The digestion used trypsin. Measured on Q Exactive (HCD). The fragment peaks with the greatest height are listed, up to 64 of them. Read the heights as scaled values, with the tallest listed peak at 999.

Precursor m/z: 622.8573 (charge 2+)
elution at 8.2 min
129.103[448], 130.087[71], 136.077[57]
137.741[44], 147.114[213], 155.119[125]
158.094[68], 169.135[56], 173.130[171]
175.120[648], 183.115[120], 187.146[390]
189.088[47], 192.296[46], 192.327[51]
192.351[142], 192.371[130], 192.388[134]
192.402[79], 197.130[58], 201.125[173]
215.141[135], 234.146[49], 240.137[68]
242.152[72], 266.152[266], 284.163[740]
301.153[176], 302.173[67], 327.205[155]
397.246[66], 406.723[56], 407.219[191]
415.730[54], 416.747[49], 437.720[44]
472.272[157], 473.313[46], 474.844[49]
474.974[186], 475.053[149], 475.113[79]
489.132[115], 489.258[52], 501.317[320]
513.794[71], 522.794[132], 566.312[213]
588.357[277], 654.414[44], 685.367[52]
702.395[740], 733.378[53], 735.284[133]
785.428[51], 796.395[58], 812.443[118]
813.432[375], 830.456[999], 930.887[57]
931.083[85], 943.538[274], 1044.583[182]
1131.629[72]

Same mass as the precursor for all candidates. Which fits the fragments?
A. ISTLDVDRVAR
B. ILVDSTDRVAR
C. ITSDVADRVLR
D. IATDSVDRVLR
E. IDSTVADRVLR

A, which is ISTLDVDRVAR.

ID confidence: 0.99
Explained peaks:
y1-NH3	158.094
a2	173.130
y1	175.120
b2-H2O	183.115
int TL-CO	187.146
int ST	189.088
int TL-H2O	197.130
b2	201.125
int TL	215.141
b3-H2O	284.163
b3	302.173
b4-H2O	397.246
y7-H2O^2	406.723
y7-NH3^2	407.219
y7^2	415.730
y8^2	472.272
y9-H2O^2	513.794
y9^2	522.794
y10^2	566.312
y7-H2O	812.443
y7-NH3	813.432
y7	830.456
y8	943.538
y9	1044.583
y10	1131.629